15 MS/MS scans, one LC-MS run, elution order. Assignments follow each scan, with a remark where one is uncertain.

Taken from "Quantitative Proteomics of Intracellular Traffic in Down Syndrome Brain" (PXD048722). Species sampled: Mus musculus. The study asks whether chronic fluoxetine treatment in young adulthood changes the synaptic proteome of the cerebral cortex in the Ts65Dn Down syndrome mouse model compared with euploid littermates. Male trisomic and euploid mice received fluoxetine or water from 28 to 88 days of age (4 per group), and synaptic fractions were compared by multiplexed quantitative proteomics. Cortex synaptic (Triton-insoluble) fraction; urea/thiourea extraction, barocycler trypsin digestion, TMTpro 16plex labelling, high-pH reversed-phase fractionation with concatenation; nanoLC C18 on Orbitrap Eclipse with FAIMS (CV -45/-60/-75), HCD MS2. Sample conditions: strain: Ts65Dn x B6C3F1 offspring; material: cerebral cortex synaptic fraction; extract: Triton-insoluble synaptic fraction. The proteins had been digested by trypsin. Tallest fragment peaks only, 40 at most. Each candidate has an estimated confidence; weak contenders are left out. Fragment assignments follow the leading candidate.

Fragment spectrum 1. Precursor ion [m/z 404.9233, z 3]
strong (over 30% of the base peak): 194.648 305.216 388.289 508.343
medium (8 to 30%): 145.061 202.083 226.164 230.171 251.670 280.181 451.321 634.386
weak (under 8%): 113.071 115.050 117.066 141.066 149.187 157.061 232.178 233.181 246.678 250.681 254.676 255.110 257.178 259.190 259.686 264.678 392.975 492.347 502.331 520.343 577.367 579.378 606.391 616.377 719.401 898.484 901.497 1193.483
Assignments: 202.08 -> int. SGG, 226.16 -> y1++, 251.67 -> b2-H2O++, 254.68 -> y2++, 280.18 -> b3-H2O++, 305.22 -> cleaved tag, 451.32 -> y1, 492.35 -> a2, 502.33 -> b2-H2O, 508.34 -> y2, 520.34 -> b2, 577.37 -> b3, 579.38 -> y3, 606.39 -> a4, 616.38 -> b4-H2O, 634.39 -> b4
Ranking:
- K[TMTpro]SGGAGK[TMTpro], 0.60

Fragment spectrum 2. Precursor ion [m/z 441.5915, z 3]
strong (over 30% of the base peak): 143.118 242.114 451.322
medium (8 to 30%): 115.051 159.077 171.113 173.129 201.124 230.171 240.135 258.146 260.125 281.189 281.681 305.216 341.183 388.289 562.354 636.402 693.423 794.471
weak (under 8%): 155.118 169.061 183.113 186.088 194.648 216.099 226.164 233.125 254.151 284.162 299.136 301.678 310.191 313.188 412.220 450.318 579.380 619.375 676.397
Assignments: 115.05 -> int. GG, 143.12 -> a2, 159.08 -> int. SA, 171.11 -> b2, 173.13 -> int. LS-CO, 183.11 -> int. LS-H2O, 186.09 -> int. GQ, 201.12 -> int. LS, 216.10 -> int. TGG, 226.16 -> y1++, 240.14 -> b3-H2O, 242.11 -> int. SAT-H2O, 258.15 -> b3, 260.13 -> int. SAT, 281.68 -> y2-NH3++, 305.22 -> cleaved tag, 310.19 -> y3-NH3++, 412.22 -> b5-H2O, 451.32 -> y1, 562.35 -> y2-NH3, 579.38 -> y2, 619.38 -> y3-NH3, 636.40 -> y3, 676.40 -> y4-NH3, 693.42 -> y4, 794.47 -> y5
Ranking:
- GLSATVTGGQK[TMTpro], 0.99
Molecular formula: C50[13C]7H100N14[15N]2O19; Monoisotopic mass: 1321.7526 Da; Protein's organism: Mus musculus

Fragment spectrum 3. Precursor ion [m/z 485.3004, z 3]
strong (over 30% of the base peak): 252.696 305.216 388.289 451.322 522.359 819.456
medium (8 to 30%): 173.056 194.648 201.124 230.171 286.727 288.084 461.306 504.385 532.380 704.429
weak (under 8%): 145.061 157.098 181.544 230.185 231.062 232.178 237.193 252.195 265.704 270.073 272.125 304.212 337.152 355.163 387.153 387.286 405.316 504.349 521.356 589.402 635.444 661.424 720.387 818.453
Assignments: 145.06 -> int. GD-CO, 157.10 -> int. VG, 173.06 -> int. GD, 231.06 -> int. DD, 272.13 -> int. VGD, 288.08 -> int. GDD, 305.22 -> cleaved tag, 387.15 -> int. VGDD, 405.32 -> a1, 451.32 -> y1, 504.35 -> y2-H2O, 504.39 -> a2, 522.36 -> y2, 532.38 -> b2, 589.40 -> b3, 635.44 -> y3, 704.43 -> b4, 819.46 -> b5
Ranking:
- K[TMTpro]VGDDIAK[TMTpro], 0.95
Molecular formula: C52[13C]14H114N12[15N]4O19; Monoisotopic mass: 1452.8797 Da; Protein's organism: Mus musculus

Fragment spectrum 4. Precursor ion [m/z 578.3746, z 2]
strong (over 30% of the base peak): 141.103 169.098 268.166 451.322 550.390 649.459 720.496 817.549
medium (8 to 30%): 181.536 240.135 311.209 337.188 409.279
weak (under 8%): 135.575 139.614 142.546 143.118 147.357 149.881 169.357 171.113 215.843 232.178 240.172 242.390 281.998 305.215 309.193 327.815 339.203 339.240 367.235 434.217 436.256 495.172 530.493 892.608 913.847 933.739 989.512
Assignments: 141.10 -> int. AP-CO, 143.12 -> a2, 169.10 -> int. AP, 171.11 -> b2, 240.14 -> int. APA, 240.17 -> a3, 268.17 -> b3, 305.22 -> cleaved tag, 311.21 -> a4, 337.19 -> int. APAP, 339.20 -> b4, 367.24 -> int. PAVV, 409.28 -> y5++, 436.26 -> b5, 451.32 -> y1, 550.39 -> y2, 649.46 -> y3, 720.50 -> y4, 817.55 -> y5
Ranking:
- VAPAPAVVK[TMTpro], 0.99
Molecular formula: C48[13C]7H95N11[15N]2O13; Monoisotopic mass: 1154.7348 Da; Protein's organism: Mus musculus

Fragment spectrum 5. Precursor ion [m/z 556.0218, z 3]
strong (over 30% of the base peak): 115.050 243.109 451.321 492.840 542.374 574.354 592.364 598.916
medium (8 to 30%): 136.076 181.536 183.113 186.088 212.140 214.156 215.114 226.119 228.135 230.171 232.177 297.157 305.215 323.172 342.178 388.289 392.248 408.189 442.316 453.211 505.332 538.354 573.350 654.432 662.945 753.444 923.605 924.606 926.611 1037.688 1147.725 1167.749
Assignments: 115.05 -> b2, 186.09 -> int. GQ, 215.11 -> a3, 228.14 -> int. QV, 243.11 -> b3, 305.22 -> cleaved tag, 342.18 -> b4, 442.32 -> y2++, 451.32 -> y1, 453.21 -> b5-NH3, 492.84 -> y3++, 542.37 -> y4++, 598.92 -> y5++, 654.43 -> y6-NH3++, 662.95 -> y6++
Ranking:
- GGQVQIVTK[TMTpro]K[TMTpro], 0.99
Molecular formula: C62[13C]14H134N16[15N]4O20; Monoisotopic mass: 1665.0434 Da; Protein's organism: Mus musculus

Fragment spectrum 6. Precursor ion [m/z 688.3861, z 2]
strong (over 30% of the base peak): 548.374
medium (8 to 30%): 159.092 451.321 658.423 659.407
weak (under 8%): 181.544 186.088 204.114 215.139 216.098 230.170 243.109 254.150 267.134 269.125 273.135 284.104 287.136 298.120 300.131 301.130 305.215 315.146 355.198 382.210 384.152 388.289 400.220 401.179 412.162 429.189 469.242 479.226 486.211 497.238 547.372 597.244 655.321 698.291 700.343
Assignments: 159.09 -> imm(W), 186.09 -> int. AN, 215.14 -> b2, 216.10 -> int. TGG, 243.11 -> int. GAN, 254.15 -> b3-H2O, 273.14 -> int. NW-CO, 287.14 -> int. TGGA, 300.13 -> int. GGAN, 301.13 -> int. NW, 305.22 -> cleaved tag, 315.15 -> int. WQ, 382.21 -> b5-H2O, 400.22 -> b5, 429.19 -> int. NWQ, 451.32 -> y1, 497.24 -> b6-NH3, 548.37 -> y2, 658.42 -> y3-H2O, 659.41 -> y3-NH3, 700.34 -> b7
Ranking:
- LTGGANWQPK[TMTpro], 0.99
Molecular formula: C56[13C]7H99N15[15N]2O17; Monoisotopic mass: 1374.7580 Da; Protein's organism: Mus musculus

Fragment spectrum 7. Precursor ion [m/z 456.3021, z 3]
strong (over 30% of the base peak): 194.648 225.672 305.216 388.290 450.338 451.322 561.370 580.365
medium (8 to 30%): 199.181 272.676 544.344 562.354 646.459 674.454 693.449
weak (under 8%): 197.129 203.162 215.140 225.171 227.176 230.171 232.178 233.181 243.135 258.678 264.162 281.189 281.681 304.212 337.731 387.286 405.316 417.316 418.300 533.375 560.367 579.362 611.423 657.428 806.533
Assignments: 199.18 -> int. LL-CO, 215.14 -> int. LE-CO, 227.18 -> int. LL, 243.14 -> int. LE, 272.68 -> b3-NH3++, 281.19 -> b3++, 281.68 -> y2-H2O++, 305.22 -> cleaved tag, 337.73 -> b4++, 405.32 -> a1, 451.32 -> y1, 533.38 -> a3, 544.34 -> b3-NH3, 561.37 -> b3, 562.35 -> y2-H2O, 580.37 -> y2, 646.46 -> a4, 657.43 -> b4-NH3, 674.45 -> b4, 693.45 -> y3, 806.53 -> y4
Ranking:
- [TMTpro]-KAGLLEK[TMTpro], 0.50
- K[TMTpro]AGLLEK[TMTpro], 0.20

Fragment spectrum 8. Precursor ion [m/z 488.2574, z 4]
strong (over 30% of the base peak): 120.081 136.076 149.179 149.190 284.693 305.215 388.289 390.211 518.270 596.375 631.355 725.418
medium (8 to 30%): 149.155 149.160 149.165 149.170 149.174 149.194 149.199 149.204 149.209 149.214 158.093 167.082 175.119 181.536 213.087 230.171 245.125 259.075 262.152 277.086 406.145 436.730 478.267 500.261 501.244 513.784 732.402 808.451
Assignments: 120.08 -> imm(F), 136.08 -> imm(Y), 158.09 -> y1-NH3, 175.12 -> y1, 245.13 -> y2-NH3, 259.08 -> int. EM[Oxidation]-H2O, 262.15 -> y2, 277.09 -> int. EM[Oxidation], 305.22 -> cleaved tag, 390.21 -> y3, 436.73 -> b4++, 500.26 -> y4-H2O, 501.24 -> y4-NH3, 518.27 -> y4, 596.38 -> b2, 631.36 -> y5, 725.42 -> b3, 732.40 -> y6, 808.45 -> b4-CH4SO
Ranking:
- K[TMTpro]YEM[Oxidation]FAQTLQQSR, 0.95
- [TMTpro]-KYEM[Oxidation]FAQTLQQSR, 0.05
Molecular formula: C79[13C]7H137N21[15N]2O26S; Monoisotopic mass: 1949.0001 Da; Protein's organism: Mus musculus

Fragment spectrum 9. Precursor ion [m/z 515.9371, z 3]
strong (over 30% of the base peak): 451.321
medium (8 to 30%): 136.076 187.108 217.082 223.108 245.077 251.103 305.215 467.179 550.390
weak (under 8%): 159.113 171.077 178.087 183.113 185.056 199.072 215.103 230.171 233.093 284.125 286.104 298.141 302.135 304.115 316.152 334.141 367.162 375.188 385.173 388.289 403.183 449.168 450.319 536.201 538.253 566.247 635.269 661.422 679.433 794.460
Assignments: 136.08 -> imm(Y), 159.11 -> int. VS-CO, 187.11 -> int. VS, 199.07 -> int. TD-H2O, 215.10 -> int. DV, 217.08 -> int. TD, 223.11 -> a2, 233.09 -> b2-H2O, 245.08 -> int. DE, 251.10 -> b2, 284.13 -> int. DVS-H2O, 286.10 -> int. STD-H2O, 298.14 -> int. TDV-H2O, 302.14 -> int. DVS, 304.12 -> int. STD, 305.22 -> cleaved tag, 316.15 -> int. TDV, 334.14 -> b3-H2O, 403.18 -> int. STDV, 449.17 -> b4-H2O, 451.32 -> y1, 467.18 -> b4, 538.25 -> a5, 550.39 -> y2, 566.25 -> b5, 635.27 -> b6-H2O, 661.42 -> y3-H2O, 679.43 -> y3, 794.46 -> y4
Ranking:
- YSTDVSVDEVK[TMTpro], 0.99
Molecular formula: C61[13C]7H109N13[15N]2O25; Monoisotopic mass: 1544.7895 Da; Protein's organism: Mus musculus

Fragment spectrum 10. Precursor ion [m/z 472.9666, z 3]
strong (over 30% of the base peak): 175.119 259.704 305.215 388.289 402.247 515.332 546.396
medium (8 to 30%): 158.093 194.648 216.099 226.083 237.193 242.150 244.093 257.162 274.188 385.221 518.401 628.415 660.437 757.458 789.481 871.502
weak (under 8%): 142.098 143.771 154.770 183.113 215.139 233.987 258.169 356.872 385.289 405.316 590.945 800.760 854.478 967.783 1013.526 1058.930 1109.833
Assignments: 158.09 -> y1-NH3, 175.12 -> y1, 216.10 -> int. NE-CO, 226.08 -> int. NE-H2O, 242.15 -> int. LQ, 244.09 -> int. NE, 257.16 -> y2-NH3, 258.17 -> y4++, 274.19 -> y2, 305.22 -> cleaved tag, 385.22 -> y3-NH3, 402.25 -> y3, 405.32 -> a1, 515.33 -> y4, 518.40 -> a2, 546.40 -> b2, 628.42 -> y5, 660.44 -> b3, 757.46 -> y6, 789.48 -> b4, 854.48 -> y7-NH3, 871.50 -> y7
Ranking:
- K[TMTpro]LNEILQVR, 0.98
Molecular formula: C57[13C]7H114N16[15N]2O17; Monoisotopic mass: 1415.8785 Da; Protein's organism: Mus musculus

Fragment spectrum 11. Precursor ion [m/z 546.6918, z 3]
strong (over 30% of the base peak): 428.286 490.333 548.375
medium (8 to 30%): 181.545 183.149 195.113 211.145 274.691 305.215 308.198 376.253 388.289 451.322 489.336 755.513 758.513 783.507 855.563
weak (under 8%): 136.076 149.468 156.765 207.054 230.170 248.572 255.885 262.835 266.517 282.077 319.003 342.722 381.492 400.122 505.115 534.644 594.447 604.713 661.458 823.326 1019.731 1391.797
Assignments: 183.15 -> int. PL-CO, 195.11 -> int. PP, 211.15 -> int. PL, 274.69 -> y2++, 305.22 -> cleaved tag, 308.20 -> int. PPL, 342.72 -> b4++, 428.29 -> y5++, 451.32 -> y1, 490.33 -> b2, 548.38 -> y2, 661.46 -> y3, 755.51 -> a5, 758.51 -> y4, 783.51 -> b5, 855.56 -> y5
Ranking:
- K[TMTpro]GPPVPPLPK[TMTpro], 0.95
Molecular formula: C66[13C]14H134N14[15N]4O17; Monoisotopic mass: 1637.0525 Da

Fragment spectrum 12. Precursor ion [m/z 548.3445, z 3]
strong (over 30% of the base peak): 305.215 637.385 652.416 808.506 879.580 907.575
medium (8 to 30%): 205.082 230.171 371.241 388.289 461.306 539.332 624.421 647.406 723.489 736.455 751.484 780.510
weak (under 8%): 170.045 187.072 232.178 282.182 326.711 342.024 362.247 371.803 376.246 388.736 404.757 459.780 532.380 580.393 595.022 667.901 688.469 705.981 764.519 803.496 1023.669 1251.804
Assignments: 187.07 -> y2-H2O, 205.08 -> y2, 282.18 -> int. PAL, 305.22 -> cleaved tag, 326.71 -> b6++, 371.24 -> b3, 376.25 -> b7++, 404.76 -> b8++, 532.38 -> int. VK[TMTpro], 539.33 -> b5, 624.42 -> a6, 637.39 -> y3, 647.41 -> int. VK[TMTpro]D, 652.42 -> b6, 688.47 -> int. GVVK[TMTpro], 723.49 -> a7, 736.46 -> y4, 751.48 -> b7, 780.51 -> a8, 808.51 -> b8, 879.58 -> a9, 907.58 -> b9
Ranking:
- TLRPALVGVVK[TMTpro]DA, 0.99
Molecular formula: C68[13C]7H132N18[15N]2O20; Monoisotopic mass: 1642.0102 Da; Protein's organism: Mus musculus

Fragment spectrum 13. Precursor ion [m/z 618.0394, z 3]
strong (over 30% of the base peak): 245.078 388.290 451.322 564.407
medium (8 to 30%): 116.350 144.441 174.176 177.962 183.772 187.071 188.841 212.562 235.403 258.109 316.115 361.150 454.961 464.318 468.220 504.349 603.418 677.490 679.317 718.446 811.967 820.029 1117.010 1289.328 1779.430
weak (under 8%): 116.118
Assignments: 187.07 -> int. AD, 245.08 -> int. DE, 258.11 -> int. AAD, 316.12 -> int. DEA, 451.32 -> y1, 504.35 -> b2, 564.41 -> y2, 603.42 -> b3, 677.49 -> y3, 718.45 -> b4
Ranking:
- K[TMTpro]AVDEAADALLK[TMTpro], 0.95
Molecular formula: C70[13C]14H144N16[15N]4O25; Monoisotopic mass: 1851.0963 Da; Protein's organism: Mus musculus

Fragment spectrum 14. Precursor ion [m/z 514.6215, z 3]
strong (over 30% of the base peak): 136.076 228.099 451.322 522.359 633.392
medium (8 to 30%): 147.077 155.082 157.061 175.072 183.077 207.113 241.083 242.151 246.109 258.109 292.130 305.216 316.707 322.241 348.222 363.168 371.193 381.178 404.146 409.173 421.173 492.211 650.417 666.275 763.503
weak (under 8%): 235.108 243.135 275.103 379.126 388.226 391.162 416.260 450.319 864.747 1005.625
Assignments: 136.08 -> imm(Y), 147.08 -> a2, 157.06 -> b2-H2O, 175.07 -> b2, 207.11 -> int. AY-CO, 228.10 -> b3-H2O, 235.11 -> int. AY, 242.15 -> int. LQ, 243.14 -> int. EL, 246.11 -> b3, 258.11 -> int. QE, 292.13 -> int. YQ, 305.22 -> cleaved tag, 363.17 -> int. AYQ, 371.19 -> int. QEL, 381.18 -> a4, 391.16 -> b4-H2O, 409.17 -> b4, 421.17 -> int. YQE, 451.32 -> y1, 492.21 -> int. AYQE, 522.36 -> y2, 633.39 -> y3-NH3, 650.42 -> y3, 666.28 -> b6, 763.50 -> y4, 1005.63 -> y6
Ranking:
- SSAYQELLQAK[TMTpro], 0.99
Molecular formula: C62[13C]7H113N15[15N]2O22; Monoisotopic mass: 1540.8422 Da; Protein's organism: Mus musculus

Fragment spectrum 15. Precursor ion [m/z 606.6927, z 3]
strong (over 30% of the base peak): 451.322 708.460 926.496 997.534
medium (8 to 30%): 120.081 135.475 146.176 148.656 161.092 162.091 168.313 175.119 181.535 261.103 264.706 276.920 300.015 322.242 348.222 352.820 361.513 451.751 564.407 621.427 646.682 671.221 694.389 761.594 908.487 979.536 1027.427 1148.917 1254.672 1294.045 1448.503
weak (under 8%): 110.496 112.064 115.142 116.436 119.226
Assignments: 451.32 -> y1, 564.41 -> y2, 621.43 -> y3, 694.39 -> b6-H2O, 708.46 -> y4, 908.49 -> b8-H2O, 926.50 -> b8, 997.53 -> b9, 1254.67 -> b12
Ranking:
- EVERVVVDALSGLK[TMTpro], 0.90
Molecular formula: C74[13C]7H141N19[15N]2O25; Monoisotopic mass: 1817.0583 Da; Protein's organism: Mus musculus